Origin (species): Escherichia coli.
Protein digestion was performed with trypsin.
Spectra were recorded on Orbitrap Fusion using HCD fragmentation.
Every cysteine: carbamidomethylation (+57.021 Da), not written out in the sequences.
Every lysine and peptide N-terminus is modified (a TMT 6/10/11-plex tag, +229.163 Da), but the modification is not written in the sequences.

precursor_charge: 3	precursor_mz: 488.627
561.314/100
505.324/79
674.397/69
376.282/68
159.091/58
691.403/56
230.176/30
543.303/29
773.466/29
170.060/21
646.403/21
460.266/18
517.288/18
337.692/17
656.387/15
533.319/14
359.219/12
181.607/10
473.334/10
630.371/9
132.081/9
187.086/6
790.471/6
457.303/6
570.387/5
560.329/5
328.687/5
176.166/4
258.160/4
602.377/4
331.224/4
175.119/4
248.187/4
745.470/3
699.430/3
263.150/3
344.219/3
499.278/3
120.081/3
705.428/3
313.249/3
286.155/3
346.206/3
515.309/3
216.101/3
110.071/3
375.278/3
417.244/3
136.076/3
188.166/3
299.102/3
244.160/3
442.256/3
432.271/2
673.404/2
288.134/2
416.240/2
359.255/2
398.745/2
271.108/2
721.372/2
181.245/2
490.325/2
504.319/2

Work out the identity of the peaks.
y1 376.282, y2 505.324, y3 691.403, y3^2+ 346.206, y4 790.471, b1 359.219, b2 460.266, b3 561.314, b4 674.397, b5 773.466, y1-NH3 359.255, y2-H2O^2+ 244.160, y3-H2O 673.404, y3-NH3^2+ 337.692, b2-H2O 442.256, b3-H2O 543.303, b4-H2O 656.387, a1 331.224, a2 432.271, a3 533.319, a4 646.403, a5 745.470, imm. W 159.091

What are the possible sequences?
ETTIVWEK
Match probability: 99%